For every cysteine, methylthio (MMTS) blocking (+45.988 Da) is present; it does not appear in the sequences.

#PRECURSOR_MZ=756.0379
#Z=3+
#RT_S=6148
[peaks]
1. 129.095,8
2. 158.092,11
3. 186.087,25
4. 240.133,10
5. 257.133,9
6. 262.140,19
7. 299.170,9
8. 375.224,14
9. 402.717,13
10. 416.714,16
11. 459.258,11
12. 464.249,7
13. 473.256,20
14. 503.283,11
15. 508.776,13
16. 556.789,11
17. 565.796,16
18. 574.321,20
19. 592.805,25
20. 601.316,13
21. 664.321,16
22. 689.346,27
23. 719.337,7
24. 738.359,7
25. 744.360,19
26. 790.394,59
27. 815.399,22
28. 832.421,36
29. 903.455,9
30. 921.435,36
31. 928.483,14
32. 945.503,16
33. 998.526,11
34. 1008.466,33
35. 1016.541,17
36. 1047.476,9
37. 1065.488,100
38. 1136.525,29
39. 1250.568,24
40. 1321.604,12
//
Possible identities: {"QKEFEGLLANAGSMTDAQIDK": "near certain"}
Mods: none
Calculated mass: 2265.0947 Da
Precursor error: -1.3 ppm
Cleavages seen: 14 of 20
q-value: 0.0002
Protein: DUF148 domain-containing protein (HPBE_LOCUS24191, A0A183GNC2)
Neutral mass: 2265.092 Da
Ion assignments: 158.09: internal-AN-CO, 186.09: internal-AN, 240.13: b2-NH3+, 262.14: y2+, 299.17: internal-LAN, 375.22: y3+, 416.71: b7++, 464.25: b8-H2O++, 473.26: b8++, 503.28: y4+, 508.78: b9++, 556.79: b10-H2O++, 565.80: b10++, 574.32: y5+, 592.81: b11-NH3++, 601.32: b11++, 689.35: y6+, 719.34: b6+, 790.39: y7+, 815.40: b7-NH3+, 832.42: b7+, 921.44: y8+, 928.48: b8-NH3+, 945.50: b8+, 998.53: b9-H2O+, 1008.47: y9+, 1016.54: b9+, 1047.48: y10-H2O+, 1065.49: y10+, 1136.53: y11+, 1250.57: y12+, 1321.60: y13+

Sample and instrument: The material is from Heligmosomoides polygyrus bakeri. The study compares the excretory-secretory proteins of Heligmosomoides polygyrus bakeri fourth-stage larvae, males and females, that developed in mice with dextran sulphate sodium-induced colitis or in untreated control mice. Larvae were collected six days after infection, cultured by sex, and their secreted proteins identified by LC-MS/MS. Recorded for this sample: material: excretory-secretory products; time: L4 stage (6 days post infection). Digestion was done with trypsin. The experiment used LTQ Orbitrap Elite as its mass spectrometer.